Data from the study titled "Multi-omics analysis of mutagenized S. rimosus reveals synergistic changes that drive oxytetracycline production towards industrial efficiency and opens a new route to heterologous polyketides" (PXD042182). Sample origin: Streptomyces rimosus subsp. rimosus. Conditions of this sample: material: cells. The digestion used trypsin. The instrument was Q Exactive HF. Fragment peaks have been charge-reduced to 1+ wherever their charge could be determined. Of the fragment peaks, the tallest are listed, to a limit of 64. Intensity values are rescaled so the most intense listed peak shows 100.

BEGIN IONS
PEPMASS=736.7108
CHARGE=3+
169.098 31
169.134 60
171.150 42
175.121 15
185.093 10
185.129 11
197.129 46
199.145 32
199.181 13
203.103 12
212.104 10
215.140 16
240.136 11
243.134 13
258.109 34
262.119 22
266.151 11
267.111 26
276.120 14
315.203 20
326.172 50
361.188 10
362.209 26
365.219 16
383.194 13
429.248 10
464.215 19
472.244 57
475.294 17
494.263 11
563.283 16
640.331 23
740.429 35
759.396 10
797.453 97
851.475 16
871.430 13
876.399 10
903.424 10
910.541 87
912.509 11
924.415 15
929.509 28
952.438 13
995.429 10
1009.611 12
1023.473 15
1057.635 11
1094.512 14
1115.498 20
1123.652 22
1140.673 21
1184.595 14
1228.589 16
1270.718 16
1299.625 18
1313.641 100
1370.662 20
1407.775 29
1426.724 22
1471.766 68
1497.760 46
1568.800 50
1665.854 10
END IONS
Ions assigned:
a2: 171.150
b2: 199.145
int. AAP: 240.136
y3-H2O: 258.109
int. PAP: 266.151
y3: 276.120
int. PVE: 326.172
b3: 362.209
int. PAPV: 365.219
int. PVEG: 383.194
y5: 472.244
b4: 475.294
int. PAPVE: 494.263
y7: 640.331
b11: 1184.595
b12: 1313.641
b13: 1426.724
b14: 1497.760
b15: 1568.800
b16: 1665.854
Candidate sequences: {"VVYLVTGEHADEIAAPAPVEGA": 0.99}
Mods: none; Chemical formula: C99H154N24O33; Calculated monoisotopic mass: 2207.1110 Da; Mass error: -0.2 ppm; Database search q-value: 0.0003; Measured neutral mass: 2207.111 Da; Residues the ladder does not order: V5-D11, P18-V19, E20-A22